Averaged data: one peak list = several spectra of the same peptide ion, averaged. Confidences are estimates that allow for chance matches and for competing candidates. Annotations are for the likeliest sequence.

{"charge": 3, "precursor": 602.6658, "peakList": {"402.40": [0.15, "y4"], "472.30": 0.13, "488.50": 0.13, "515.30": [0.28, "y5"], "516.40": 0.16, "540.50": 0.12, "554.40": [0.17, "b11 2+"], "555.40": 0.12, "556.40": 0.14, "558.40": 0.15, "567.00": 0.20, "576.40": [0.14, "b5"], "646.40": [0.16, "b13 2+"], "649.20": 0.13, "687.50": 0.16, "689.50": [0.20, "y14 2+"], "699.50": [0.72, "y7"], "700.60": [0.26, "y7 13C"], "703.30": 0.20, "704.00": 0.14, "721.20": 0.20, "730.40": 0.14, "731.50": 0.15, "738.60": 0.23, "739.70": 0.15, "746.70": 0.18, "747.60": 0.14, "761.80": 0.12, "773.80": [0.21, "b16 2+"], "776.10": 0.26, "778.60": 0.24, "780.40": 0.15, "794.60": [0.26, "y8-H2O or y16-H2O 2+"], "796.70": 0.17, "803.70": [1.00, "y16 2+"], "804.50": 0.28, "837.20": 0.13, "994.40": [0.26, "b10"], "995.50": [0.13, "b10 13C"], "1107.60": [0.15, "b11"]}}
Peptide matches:
1. TVIDFGC[+57.0215]GSGILAIAALK, probability 0.90
PTMs: carbamidomethylation on C7
Elemental formula: C81H136N20O24S
Theoretical neutral mass: 1804.9757 Da
Protein: Ribosomal protein L11 methyltransferase (prmA, P0A8T1)
Protein positions: 161-178
Organism: Escherichia coli
Order not fixed by the main ion series: T1-V2, I3-D4, G6-G10, L12-A13, L17-K18

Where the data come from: The specimen is from Escherichia coli. MS2 fragmentation method: CID. Fragment masses are of low resolution, good to about 0.5 m/z.